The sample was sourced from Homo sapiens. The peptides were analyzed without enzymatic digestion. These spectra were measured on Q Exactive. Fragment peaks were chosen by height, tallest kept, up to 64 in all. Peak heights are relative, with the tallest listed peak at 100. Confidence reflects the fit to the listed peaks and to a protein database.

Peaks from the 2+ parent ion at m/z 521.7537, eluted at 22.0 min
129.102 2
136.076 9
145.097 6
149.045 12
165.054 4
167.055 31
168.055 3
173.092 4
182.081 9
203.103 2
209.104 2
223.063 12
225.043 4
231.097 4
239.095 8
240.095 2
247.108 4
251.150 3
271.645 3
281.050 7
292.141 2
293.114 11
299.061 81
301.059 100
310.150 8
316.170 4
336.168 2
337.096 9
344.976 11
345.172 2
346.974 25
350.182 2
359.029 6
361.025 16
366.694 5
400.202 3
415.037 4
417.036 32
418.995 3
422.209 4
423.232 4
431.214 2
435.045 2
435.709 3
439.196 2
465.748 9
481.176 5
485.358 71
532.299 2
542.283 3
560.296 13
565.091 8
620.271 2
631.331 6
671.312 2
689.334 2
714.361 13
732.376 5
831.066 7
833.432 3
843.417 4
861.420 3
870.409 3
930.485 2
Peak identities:
182.08: y1 +Y
620.27: y5
870.41: y7 +HI
435.71: y7(2+)
173.09: b2 +TA
310.15: b3 +H
423.23: b4 +I
560.30: b5 +H
631.33: b6 +A
316.17: b6(2+)
732.38: b7 +T
366.69: b7(2+)
861.42: b8 +E
431.21: b8(2+)
293.11: y2-H2O
292.14: b3-H2O
542.28: b5-H2O
271.65: b5-H2O(2+)
714.36: b7-H2O
843.42: b8-H2O
422.21: b8-H2O(2+)
145.10: a2
532.30: a5
136.08: immonium Y
Top hit: TAHIHATEY - very strong
Formula: C46H67N13O15
Precursor mass error: +4.7 ppm
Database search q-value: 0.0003
Protein: Lymphocyte transmembrane adapter 1 (LAX1, Q8IWV1)
Residues: 142-150
Precursor neutral mass: 1041.493 Da